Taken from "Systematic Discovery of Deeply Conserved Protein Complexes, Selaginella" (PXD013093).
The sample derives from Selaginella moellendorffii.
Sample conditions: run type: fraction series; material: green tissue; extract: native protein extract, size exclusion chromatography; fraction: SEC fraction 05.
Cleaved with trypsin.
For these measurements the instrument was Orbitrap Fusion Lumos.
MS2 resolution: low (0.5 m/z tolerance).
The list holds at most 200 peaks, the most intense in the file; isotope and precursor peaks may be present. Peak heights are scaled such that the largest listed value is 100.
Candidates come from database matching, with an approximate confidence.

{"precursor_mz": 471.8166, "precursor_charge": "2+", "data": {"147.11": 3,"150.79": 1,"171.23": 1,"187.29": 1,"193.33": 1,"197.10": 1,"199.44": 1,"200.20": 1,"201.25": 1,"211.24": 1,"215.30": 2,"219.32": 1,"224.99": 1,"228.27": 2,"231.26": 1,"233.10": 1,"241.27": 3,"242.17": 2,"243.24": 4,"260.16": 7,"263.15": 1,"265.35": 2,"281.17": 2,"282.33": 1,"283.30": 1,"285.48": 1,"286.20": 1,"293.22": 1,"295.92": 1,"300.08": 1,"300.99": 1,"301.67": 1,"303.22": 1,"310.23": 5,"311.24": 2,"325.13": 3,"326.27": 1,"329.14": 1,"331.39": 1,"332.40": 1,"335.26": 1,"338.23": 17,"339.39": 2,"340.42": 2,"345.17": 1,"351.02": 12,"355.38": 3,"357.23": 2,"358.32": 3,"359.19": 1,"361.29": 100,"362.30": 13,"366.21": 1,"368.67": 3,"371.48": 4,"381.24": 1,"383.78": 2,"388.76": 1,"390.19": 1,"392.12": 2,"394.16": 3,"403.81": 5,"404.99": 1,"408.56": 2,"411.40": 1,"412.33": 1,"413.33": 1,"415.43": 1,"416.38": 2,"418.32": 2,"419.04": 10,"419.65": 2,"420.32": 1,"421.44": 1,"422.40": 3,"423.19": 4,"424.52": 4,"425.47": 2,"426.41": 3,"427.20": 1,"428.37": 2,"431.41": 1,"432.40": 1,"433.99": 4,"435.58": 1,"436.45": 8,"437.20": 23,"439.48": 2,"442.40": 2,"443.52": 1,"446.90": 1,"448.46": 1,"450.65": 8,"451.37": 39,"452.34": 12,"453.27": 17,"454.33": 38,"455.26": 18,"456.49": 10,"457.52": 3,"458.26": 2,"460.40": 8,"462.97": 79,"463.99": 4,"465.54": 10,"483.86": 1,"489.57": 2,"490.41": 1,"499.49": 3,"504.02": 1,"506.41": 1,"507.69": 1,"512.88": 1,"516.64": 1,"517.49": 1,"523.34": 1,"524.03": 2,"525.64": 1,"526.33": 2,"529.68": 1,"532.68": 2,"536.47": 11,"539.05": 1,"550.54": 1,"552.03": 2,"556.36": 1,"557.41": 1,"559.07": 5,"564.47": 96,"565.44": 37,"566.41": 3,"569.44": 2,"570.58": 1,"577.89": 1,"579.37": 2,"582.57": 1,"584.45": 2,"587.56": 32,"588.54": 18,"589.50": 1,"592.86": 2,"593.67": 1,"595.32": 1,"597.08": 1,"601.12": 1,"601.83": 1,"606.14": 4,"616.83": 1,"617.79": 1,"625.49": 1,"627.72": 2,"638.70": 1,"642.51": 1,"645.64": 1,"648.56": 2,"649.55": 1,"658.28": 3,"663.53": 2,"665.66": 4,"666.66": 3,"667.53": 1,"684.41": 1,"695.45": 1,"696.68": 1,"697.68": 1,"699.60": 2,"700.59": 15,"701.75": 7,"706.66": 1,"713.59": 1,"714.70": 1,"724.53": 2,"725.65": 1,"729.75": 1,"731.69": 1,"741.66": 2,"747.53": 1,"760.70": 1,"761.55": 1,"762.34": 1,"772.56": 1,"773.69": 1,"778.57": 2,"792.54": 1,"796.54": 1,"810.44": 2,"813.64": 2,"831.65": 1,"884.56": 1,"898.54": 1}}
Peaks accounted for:
- y1 +K, 147.11
- y2 +L, 260.16
- y3 +T, 361.29
- y5 +LI, 587.56
- y6 +I, 700.59
- y6^2, 351.02
- b3-18, 338.23
- b4-18, 451.37
- b5-18, 564.47
- b7-18, 778.57
- parent-18^2, 462.97
- y3 isotope, 362.30
- b4-18 isotope, 452.34
- b5-18 isotope, 565.44
- y6 isotope, 701.75
Candidate: ELILITLK
Confidence: 99%
Other candidates: n/a
Mods: none
Molecular formula: C45H83N9O12
Precursor error: +2.7 ppm
Explained intensity: 53%
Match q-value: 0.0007